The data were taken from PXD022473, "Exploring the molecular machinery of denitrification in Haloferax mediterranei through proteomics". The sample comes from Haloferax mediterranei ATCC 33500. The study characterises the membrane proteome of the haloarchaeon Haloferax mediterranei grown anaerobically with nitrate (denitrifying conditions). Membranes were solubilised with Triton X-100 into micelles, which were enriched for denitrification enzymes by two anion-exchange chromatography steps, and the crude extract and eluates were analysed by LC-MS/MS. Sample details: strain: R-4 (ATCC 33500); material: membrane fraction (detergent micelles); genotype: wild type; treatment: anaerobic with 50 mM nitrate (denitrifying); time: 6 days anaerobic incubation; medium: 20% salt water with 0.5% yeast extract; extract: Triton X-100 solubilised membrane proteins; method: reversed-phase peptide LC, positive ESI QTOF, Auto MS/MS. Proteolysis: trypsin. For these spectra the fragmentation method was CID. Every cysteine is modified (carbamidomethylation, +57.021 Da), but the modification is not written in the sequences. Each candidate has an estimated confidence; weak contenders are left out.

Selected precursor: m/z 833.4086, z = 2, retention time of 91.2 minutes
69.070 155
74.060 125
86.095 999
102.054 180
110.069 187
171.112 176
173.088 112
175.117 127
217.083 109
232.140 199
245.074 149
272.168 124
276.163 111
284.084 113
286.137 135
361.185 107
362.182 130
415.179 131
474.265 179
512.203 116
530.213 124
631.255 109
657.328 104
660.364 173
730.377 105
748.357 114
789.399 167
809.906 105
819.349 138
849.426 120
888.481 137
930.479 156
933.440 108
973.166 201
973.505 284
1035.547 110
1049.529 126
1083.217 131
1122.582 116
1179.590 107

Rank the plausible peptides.
AVDEESFVESVLEGR
Confidence: 99%

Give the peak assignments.
175.117  y1
232.140  y2
361.185  y3
474.265  y4
660.364  y6
789.399  y7
888.481  y8
1035.547  y9
1122.582  y10
748.357  y13 2+
171.112  b2
286.137  b3
415.179  b4
631.255  b6
217.083  int ES
245.074  int DE
86.095  imm. L/I
102.054  imm. E

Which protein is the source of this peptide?
ABC transporter substrate-binding protein (oppA, I3R5P9), residues 553 to 567.

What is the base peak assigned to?
m/z 86.095 corresponds to imm. L/I, i.e. the immonium ion of leucine or isoleucine.